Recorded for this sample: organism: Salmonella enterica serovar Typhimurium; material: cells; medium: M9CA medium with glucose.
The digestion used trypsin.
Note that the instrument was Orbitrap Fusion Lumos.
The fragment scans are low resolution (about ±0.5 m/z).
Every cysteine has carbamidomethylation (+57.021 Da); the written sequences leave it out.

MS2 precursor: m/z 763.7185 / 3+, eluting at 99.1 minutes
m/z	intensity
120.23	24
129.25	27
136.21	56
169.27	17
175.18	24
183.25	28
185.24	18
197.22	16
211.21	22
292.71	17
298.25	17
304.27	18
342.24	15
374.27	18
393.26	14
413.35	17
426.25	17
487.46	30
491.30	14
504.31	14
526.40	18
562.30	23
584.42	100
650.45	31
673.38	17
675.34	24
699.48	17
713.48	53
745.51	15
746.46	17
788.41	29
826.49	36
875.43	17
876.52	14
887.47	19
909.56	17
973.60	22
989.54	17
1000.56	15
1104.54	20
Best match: DDLM(ox)ALLSPAAADYLEPIAQR, probability 65% or DDLM(ox)ALLSPAAADYLEPLAQR, probability 30%
The I/L forms fit the peaks equally well.
Precursor neutral mass: 2288.134 Da
Ions assigned (first sequence):
584.42	y5
136.21	immonium Y
713.48	y6
826.49	y7
650.45	y12-H2O²⁺ or b13²⁺
487.46	y4
788.41	b7
675.34	b6
175.18	y1
562.30	b5
973.60	y18²⁺
1104.54	y9
374.27	y3
989.54	y8
292.71	y5²⁺
875.43	b8
491.30	b4